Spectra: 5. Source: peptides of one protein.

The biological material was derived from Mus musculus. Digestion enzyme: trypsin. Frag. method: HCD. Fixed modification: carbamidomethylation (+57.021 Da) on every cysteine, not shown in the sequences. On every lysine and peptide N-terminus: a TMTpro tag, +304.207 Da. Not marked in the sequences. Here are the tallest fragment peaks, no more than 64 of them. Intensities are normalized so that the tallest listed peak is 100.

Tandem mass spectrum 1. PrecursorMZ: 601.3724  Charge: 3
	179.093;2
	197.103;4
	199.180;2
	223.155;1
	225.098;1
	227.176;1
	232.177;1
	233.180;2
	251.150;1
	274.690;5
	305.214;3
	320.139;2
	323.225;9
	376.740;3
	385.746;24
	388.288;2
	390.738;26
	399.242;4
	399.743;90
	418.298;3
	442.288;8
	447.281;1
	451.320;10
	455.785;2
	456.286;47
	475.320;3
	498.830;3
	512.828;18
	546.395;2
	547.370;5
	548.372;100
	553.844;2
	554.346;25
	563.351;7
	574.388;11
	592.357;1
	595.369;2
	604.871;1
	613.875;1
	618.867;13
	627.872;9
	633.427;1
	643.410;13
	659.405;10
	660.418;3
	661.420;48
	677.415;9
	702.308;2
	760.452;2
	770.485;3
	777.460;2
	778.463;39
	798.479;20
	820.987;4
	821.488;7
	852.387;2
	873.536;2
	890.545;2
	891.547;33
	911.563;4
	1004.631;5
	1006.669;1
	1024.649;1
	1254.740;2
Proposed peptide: LGVSHIITEPK [99%]
Interpreted peaks:
ion	m/z
int(SH-CO)	197.103
int(II-CO)	199.180
int(HI-CO)	223.155
int(SH)	225.098
int(II)	227.176
int(HI)	251.150
y2++	274.690
tag ion	305.214
b5-H2O++	390.738
b5++	399.743
b1	418.298
b6-H2O++	447.281
y1	451.320
b6++	456.286
b2	475.320
b7++	512.828
a3	546.395
y2	548.372
b8-H2O++	554.346
b8++	563.351
b3	574.388
p-H2O+++	595.369
b9-H2O++	618.867
b9++	627.872
a4	633.427
b4-H2O	643.410
y3-H2O	659.405
b4	661.420
y3	677.415
y4-H2O	760.452
a5	770.485
y4	778.463
b5	798.479
y5-H2O	873.536
y5	891.547
b6	911.563
y6	1004.631
b7	1024.649
b9	1254.740

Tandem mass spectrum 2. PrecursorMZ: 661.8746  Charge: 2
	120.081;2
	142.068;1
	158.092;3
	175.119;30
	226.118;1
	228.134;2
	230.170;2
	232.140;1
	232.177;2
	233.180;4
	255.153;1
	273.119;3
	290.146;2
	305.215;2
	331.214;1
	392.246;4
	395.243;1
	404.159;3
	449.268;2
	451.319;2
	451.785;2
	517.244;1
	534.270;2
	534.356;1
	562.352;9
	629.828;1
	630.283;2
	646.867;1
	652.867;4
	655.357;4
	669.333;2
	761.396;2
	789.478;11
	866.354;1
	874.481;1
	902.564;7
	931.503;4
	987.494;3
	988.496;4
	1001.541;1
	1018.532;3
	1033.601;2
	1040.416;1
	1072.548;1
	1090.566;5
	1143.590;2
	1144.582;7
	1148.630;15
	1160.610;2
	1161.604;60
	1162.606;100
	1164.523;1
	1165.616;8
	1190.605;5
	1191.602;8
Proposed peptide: SGLVQLMDR [99%]
Interpreted peaks:
ion	m/z
y1-NH3	158.092
y1	175.119
y2-NH3	273.119
y2	290.146
tag ion	305.215
b1	392.246
y3-NH3	404.159
b2	449.268
y4-NH3	517.244
y4	534.270
a3	534.356
b3	562.352
p-H2O++	652.867
y6	761.396
b5	789.478
y7	874.481
b6	902.564
y8	931.503
b7	1033.601
b8	1148.630

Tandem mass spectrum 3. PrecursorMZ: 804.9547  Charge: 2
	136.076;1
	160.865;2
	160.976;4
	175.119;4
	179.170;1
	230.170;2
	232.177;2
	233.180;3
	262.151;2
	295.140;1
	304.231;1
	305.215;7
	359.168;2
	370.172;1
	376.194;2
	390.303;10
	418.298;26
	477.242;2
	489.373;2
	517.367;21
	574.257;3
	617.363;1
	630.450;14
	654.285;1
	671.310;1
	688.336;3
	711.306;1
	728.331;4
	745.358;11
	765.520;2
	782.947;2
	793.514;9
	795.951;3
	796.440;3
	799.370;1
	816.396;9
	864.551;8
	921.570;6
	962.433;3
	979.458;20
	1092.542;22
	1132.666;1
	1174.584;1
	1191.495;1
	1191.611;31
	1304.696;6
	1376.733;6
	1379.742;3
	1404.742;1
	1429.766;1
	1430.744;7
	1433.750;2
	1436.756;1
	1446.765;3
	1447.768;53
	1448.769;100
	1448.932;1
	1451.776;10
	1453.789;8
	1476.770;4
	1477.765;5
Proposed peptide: LVIYAGPNTNSR [99%]
Interpreted peaks:
ion	m/z
imm. Y	136.076
y1	175.119
y2	262.151
tag ion	305.215
y3-NH3	359.168
int(GPNT)	370.172
y3	376.194
a1	390.303
b1	418.298
y4	477.242
a2	489.373
b2	517.367
y5-NH3	574.257
b3	630.450
y6-NH3	671.310
y6	688.336
y7-NH3	728.331
y7	745.358
a4	765.520
b4	793.514
p-H2O++	795.951
p-NH3++	796.440
y8-NH3	799.370
y8	816.396
b5	864.551
b6	921.570
y9-NH3	962.433
y9	979.458
y10	1092.542
b8	1132.666
y11-NH3	1174.584
y11	1191.611

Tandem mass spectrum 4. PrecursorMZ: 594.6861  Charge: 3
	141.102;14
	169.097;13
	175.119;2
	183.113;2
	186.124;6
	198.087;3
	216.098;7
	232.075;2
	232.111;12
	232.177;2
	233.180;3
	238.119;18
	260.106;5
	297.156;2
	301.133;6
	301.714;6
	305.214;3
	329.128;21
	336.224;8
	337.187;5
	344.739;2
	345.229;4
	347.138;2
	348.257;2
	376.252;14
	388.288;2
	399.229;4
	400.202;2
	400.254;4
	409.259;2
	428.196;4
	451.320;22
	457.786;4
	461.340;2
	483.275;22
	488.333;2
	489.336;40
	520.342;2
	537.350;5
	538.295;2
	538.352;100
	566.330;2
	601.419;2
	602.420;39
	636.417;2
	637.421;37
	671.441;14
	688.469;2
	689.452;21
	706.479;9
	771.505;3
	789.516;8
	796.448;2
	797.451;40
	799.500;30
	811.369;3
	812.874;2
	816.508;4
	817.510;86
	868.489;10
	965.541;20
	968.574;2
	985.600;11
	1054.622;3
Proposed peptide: AILSQPACVSK [99%]
Interpreted peaks:
ion	m/z
int(PA-CO)	141.102
int(PA)	169.097
int(SQ-H2O)	198.087
int(SQ)	216.098
int(AC)	232.075
int(CV-CO)	232.111
int(CV)	260.106
int(QPA)	297.156
tag ion	305.214
int(PAC)	329.128
int(CVS)	347.138
a1	348.257
b1	376.252
y4++	399.229
int(PACV)	428.196
y1	451.320
a2	461.340
y6++	483.275
b2	489.336
y2-H2O	520.342
y7-H2O++	538.295
y2	538.352
b3	602.420
y3	637.421
b4-H2O	671.441
b4	689.452
a5	789.516
y4	797.451
b5-H2O	799.500
b5	817.510
y5	868.489
y6	965.541
b7-NH3	968.574
b7	985.600

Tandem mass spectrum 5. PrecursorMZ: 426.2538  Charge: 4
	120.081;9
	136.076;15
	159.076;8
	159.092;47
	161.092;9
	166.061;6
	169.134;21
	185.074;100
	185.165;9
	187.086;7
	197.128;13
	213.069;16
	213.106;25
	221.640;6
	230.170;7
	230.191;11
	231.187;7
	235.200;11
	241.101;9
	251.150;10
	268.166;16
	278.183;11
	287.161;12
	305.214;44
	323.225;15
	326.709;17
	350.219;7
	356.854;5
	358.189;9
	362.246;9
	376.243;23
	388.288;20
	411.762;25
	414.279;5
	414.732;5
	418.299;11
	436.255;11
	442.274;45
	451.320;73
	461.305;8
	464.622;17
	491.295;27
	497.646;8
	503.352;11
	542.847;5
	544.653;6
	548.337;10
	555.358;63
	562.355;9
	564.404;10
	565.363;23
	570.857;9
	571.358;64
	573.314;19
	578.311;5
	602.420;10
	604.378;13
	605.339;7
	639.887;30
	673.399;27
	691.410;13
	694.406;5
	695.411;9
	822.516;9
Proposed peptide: HIPVAWENK [99%]
Interpreted peaks:
ion	m/z
imm. W	159.092
b1++	221.640
int(PVA)	268.166
b2++	278.183
tag ion	305.214
b3++	326.709
b4++	376.243
b5++	411.762
a1	414.279
b1	442.274
y1	451.320
y2-NH3	548.337
b2	555.358
y2	565.363
y3	694.406
b5	822.516

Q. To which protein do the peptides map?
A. HECT domain E3 ubiquitin protein ligase 4 (Hectd4, E9Q2E4).